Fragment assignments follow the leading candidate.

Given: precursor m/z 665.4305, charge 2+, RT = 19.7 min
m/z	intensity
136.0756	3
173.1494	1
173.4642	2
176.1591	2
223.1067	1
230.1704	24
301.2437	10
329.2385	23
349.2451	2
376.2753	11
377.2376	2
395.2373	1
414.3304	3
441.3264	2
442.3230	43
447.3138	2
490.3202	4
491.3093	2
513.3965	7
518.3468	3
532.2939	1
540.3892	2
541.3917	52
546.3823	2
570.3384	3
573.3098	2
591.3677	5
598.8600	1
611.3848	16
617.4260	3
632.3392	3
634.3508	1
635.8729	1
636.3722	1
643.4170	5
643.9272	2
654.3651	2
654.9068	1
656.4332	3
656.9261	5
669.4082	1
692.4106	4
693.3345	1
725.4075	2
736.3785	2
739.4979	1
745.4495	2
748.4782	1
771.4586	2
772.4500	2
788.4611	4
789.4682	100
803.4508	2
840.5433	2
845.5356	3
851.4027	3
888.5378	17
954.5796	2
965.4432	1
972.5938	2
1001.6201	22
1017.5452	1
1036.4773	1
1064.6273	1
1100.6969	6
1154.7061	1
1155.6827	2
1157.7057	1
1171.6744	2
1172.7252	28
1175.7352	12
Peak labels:
- 376.2753: y1 +K[TMT6plex]
- 490.3202: y2 +N
- 591.3677: y3 +T
- 692.4106: y4 +T
- 789.4682: y5 +P
- 395.2373: y5^2
- 888.5378: y6 +V
- 1001.6201: y7 +L
- 329.2385: b1 +[TMT6plex]-V
- 442.3230: b2 +L
- 541.3917: b3 +V
- 739.4979: b5 +PT
- 840.5433: b6 +T
- 954.5796: b7 +N
- 771.4586: y5-H2O
- 772.4500: y5-NH3
- 301.2437: a1
- 414.3304: a2
- 513.3965: a3
- 230.1704: whole tag
Leading candidate: [TMT6plex]-VLVPTTNK[TMT6plex]
Match probability: 0.99
Modified residues: a TMT 6/10/11-plex tag on the N-terminus and a TMT 6/10/11-plex tag on K8 | Formula: C55[13C]8H110N12[15N]2O16 | Precursor mass error: +2.3 ppm | Share of listed intensity explained: 68% | Bonds covered: 7 of 7 | Protein match: Uncharacterized protein (CHLRE_16g691450v5, A0A2K3CSK3) | Location: 81-88 | Observed mass: 1328.846 Da | Residues whose order the peaks leave open: none

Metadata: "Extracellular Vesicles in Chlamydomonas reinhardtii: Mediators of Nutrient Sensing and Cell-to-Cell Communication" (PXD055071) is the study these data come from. The specimen is from Chlamydomonas reinhardtii. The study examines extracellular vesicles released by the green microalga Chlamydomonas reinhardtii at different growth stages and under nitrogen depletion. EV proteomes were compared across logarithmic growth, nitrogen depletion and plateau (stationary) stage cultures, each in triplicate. Protease used: trypsin. Fragment spectra were generated by HCD and measured on Orbitrap Fusion.